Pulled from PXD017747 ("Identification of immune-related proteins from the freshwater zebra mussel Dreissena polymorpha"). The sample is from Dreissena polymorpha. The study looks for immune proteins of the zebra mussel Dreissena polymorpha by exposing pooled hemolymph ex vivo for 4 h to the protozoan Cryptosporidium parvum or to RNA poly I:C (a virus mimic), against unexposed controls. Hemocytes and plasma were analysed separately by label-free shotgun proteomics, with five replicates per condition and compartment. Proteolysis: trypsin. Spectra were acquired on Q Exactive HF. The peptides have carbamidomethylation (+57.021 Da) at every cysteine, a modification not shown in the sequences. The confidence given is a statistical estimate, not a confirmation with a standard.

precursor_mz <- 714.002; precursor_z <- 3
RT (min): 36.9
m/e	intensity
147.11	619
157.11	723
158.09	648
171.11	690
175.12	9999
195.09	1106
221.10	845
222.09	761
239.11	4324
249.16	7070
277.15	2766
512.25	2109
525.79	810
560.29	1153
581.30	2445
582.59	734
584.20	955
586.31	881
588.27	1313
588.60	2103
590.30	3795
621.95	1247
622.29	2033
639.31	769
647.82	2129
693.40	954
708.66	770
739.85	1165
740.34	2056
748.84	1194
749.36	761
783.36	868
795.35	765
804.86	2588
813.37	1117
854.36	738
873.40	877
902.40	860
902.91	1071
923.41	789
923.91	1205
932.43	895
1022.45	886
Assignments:
175.12,y1
525.79,y7^2
590.30,y8^2
647.82,y9^2
748.84,y11^2
813.37,y12^2
932.43,y14^2
621.95,y14^3
277.15,b2
157.11,y1-H2O
158.09,y1-NH3
581.30,y8-H2O^2
639.31,y9-NH3^2
739.85,y11-H2O^2
740.34,y11-NH3^2
804.86,y12-NH3^2
873.40,y13-NH3^2
923.41,y14-H2O^2
923.91,y14-NH3^2
249.16,a2
221.10,internal TH-H2O
239.11,internal TH
622.29,y14^3 iso1
Putative peptide: YLTHESDDERWETFRR (90%)
Modified residues: none
Formula: C93H134N28O31
Matched intensity: 72%
Neutral mass: 2138.984 Da